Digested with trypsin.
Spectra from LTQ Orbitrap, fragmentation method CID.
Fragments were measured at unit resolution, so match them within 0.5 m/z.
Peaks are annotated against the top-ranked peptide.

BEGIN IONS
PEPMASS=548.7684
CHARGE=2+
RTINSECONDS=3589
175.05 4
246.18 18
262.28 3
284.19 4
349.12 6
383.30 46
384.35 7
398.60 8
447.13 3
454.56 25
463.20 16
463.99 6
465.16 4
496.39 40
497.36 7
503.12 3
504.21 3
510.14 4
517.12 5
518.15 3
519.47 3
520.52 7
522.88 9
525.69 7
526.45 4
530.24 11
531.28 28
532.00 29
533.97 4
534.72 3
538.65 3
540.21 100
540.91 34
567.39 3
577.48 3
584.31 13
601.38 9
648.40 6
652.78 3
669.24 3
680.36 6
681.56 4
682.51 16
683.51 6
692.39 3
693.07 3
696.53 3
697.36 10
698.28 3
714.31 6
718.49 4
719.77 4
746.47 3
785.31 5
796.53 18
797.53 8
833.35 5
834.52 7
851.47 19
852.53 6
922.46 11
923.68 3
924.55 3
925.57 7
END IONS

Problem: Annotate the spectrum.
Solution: [(246.18, "y2 +AR"), (383.30, "y3 +H"), (496.39, "y4 +L"), (682.51, "y5 +W"), (796.53, "y6 +N"), (925.57, "y7 +E"), (463.20, "y7²⁺"), (601.38, "b5"), (714.31, "b6 +L"), (851.47, "b7 +H"), (922.46, "b8 +A"), (454.56, "y7-H2O²⁺"), (284.19, "b3-NH3"), (584.31, "b5-NH3"), (697.36, "b6-NH3"), (834.52, "b7-NH3"), (540.21, "prec-H2O²⁺"), (384.35, "y3+i"), (497.36, "y4+i"), (683.51, "y5+i"), (698.28, "b6-NH3+i"), (797.53, "y6+i"), (852.53, "b7+i")]

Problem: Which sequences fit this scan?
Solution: GNENWLHAR
Assignment confidence: 0.99

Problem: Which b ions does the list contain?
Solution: b5, b6, b7 and b8.